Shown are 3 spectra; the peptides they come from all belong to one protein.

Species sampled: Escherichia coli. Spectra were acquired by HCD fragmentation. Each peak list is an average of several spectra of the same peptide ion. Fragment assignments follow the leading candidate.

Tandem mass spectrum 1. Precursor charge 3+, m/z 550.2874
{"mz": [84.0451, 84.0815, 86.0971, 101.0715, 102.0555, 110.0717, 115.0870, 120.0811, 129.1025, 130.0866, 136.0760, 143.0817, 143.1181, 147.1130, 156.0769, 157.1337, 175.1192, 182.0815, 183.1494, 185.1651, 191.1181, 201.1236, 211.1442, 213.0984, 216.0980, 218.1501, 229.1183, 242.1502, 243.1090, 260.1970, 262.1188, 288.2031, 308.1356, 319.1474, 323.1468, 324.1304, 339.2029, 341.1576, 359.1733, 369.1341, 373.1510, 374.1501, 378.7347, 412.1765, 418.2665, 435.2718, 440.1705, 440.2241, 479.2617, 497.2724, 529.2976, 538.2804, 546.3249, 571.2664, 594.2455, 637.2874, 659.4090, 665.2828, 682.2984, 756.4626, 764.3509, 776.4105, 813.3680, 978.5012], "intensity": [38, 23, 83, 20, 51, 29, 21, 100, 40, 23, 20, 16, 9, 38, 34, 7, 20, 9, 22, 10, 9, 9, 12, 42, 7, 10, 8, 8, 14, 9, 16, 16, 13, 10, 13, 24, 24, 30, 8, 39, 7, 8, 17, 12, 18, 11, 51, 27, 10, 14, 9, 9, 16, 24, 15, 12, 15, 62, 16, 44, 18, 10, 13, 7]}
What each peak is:
147.11: y1
260.20: y2
418.27: y4
546.32: y5
659.41: y6
756.46: y7
378.73: y7++
369.13: b3
440.17: b4
594.25: b6
665.28: b7
764.35: b8
129.10: y1-H2O
130.09: y1-NH3
201.12: y4-NH3++
529.30: y5-NH3
412.18: a4
637.29: a7
339.20: PLQ internal
497.27: PLQSA internal
84.05: immonium E-H2O
84.08: immonium K-NH3
86.10: immonium L/I
101.07: immonium Q
102.06: immonium E
110.07: immonium H
ID: C(cam)AHAPGAVEPLQSAIK - 0.99

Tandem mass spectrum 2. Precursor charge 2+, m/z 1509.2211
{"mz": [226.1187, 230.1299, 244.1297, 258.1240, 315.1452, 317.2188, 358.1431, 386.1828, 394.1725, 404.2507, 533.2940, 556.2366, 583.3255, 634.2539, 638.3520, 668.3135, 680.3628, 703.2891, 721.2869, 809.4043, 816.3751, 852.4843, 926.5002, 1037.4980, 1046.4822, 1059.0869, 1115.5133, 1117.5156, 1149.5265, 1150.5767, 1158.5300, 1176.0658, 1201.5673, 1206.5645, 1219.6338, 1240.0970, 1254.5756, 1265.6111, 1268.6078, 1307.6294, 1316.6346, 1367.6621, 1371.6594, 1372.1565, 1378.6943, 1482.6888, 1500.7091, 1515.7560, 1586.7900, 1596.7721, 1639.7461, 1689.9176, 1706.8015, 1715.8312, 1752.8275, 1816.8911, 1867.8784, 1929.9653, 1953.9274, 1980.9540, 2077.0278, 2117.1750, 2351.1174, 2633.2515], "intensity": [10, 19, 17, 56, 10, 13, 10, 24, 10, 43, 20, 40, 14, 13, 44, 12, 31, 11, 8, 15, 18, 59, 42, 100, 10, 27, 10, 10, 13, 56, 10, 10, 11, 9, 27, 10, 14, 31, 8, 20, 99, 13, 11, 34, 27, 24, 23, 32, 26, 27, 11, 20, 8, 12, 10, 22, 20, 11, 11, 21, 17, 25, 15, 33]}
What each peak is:
317.22: y3
404.25: y4
533.29: y5
680.36: y6
809.40: y7
1037.50: y9
1150.58: y10
1265.61: y11
1378.69: y12
1515.76: y13
1586.79: y14
1715.83: y15
1816.89: y16
1929.97: y17
2077.03: y18
1316.63: y25++
258.12: b2
386.18: b3
668.31: b7
1201.57: b12
1639.75: b16
1752.83: b17
1867.88: b18
1980.95: b19
1371.66: y26-H2O++
1372.16: y26-NH3++
230.13: a2
1500.71: p-NH3++
226.12: QP internal
315.15: WQ internal
358.14: PME internal
634.25: PMEFE internal
721.29: PMEFES internal
ID: AWQPGGAGTDFLTEAHLDLPMEFESIGK - 0.99

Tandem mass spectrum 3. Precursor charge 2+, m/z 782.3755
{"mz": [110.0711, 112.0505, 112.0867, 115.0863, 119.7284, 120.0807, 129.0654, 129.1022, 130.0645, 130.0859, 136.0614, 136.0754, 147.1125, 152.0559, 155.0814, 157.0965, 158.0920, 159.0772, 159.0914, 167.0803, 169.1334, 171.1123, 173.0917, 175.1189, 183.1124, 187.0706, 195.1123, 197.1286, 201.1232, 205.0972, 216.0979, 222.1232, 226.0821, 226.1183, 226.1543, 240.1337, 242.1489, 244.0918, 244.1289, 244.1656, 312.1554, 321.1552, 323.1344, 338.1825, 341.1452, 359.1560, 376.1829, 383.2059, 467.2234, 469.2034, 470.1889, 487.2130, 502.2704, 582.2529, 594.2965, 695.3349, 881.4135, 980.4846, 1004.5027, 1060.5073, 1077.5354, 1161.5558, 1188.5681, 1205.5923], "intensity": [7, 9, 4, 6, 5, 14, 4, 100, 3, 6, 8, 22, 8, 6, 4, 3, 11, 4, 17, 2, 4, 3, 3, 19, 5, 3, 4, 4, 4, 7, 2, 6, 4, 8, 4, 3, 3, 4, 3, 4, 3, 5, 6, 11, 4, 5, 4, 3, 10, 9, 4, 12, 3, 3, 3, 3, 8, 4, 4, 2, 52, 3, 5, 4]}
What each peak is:
175.12: y1
338.18: y2
467.22: y3
582.25: y4
695.33: y5
881.41: y6
980.48: y7
1077.54: y8
1205.59: y9
359.16: b3
487.21: b4
158.09: y1-NH3
321.16: y2-NH3
1060.51: y8-NH3
1188.57: y9-NH3
594.30: y9-H2O++
341.15: b3-H2O
469.20: b4-H2O
470.19: b4-NH3
169.13: PV-CO internal
197.13: PV internal
226.12: QP internal
244.13: DK internal
383.21: PVW internal
112.09: immonium R-NH3
136.08: immonium Y
159.09: immonium W
ID: DDKQPVWLDEYR - 0.99

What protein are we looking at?
NADH-quinone oxidoreductase subunit F (nuoF, P31979).

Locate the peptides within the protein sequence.
DDKQPVWLDEYR (19-30), AWQPGGAGTDFLTEAHLDLPMEFESIGK (289-316), CAHAPGAVEPLQSAIK (398-413).

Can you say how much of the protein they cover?
Sequence coverage: 56/445 residues, 13%.